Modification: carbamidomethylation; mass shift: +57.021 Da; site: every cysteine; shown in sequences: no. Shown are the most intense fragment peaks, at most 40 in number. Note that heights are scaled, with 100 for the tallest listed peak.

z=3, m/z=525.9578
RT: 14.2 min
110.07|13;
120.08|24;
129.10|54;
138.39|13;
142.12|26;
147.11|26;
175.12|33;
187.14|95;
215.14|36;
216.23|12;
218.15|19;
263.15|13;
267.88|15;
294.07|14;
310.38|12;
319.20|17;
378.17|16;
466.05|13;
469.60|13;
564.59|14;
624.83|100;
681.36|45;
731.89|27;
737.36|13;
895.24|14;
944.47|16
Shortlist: {"LTISDEDKQKVTAK": 0.90}
Mods: none; Theoretical neutral mass: 1574.8516 Da; Cleavages seen: 6 of 13; Taxon: Aspergillus brasiliensis; Measured neutral mass: 1574.852 Da; Stretches of unproven order: S4-V11
Fragment matches: y1 at 147.11 | y2 at 218.15 | y3 at 319.20 | y11^2+ at 624.83 | y12^2+ at 681.36 | y13^2+ at 731.89 | b2 at 215.14 | y1-H2O at 129.10 | a2 at 187.14

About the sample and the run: The sample was prepared from Aspergillus brasiliensis CBS 101740. Conditions of this sample: strain: CBS 101740; material: conidia; treatment: pulsed light; dose: 1.24 J/cm2. Digested with trypsin. The experiment used Q Exactive HF as its mass spectrometer.